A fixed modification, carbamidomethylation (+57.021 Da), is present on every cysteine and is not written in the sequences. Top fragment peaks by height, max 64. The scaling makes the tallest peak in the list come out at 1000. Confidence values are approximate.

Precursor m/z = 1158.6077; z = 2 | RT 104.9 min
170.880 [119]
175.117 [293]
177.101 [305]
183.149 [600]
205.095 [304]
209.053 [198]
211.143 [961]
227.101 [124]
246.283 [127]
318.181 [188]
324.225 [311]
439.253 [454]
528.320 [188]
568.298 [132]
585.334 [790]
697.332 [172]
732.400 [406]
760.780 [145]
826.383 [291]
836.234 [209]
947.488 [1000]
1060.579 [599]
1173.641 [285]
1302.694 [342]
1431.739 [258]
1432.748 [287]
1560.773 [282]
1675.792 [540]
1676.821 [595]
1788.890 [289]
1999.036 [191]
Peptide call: GFLPLIDEEELLSQFPELAR (confident, 99%)
Species: Nitrospira moscoviensis
Measured neutral mass: 2315.201 Da
Peak assignments: 175.117 is y1 +R, 585.334 is y5, 732.400 is y6 +F, 947.488 is y8 +SQ, 1060.579 is y9 +L, 1173.641 is y10 +L, 1302.694 is y11 +E, 1431.739 is y12 +E, 1560.773 is y13 +E, 1675.792 is y14 +D, 1788.890 is y15 +I, 1999.036 is y17 +PL, 205.095 is b2 +GF, 318.181 is b3 +L, 528.320 is b5 +PL, 568.298 is y5-NH3, 177.101 is a2, 183.149 is internal LP-CO, 211.143 is internal LP, 227.101 is internal PE, 324.225 is internal LPL, 439.253 is internal PLID, 697.332 is internal PLIDEE, 1432.748 is y12 iso1

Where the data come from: The sample was obtained from Nitrospira moscoviensis. Protease: trypsin. Measurements were performed with Q Exactive as the instrument.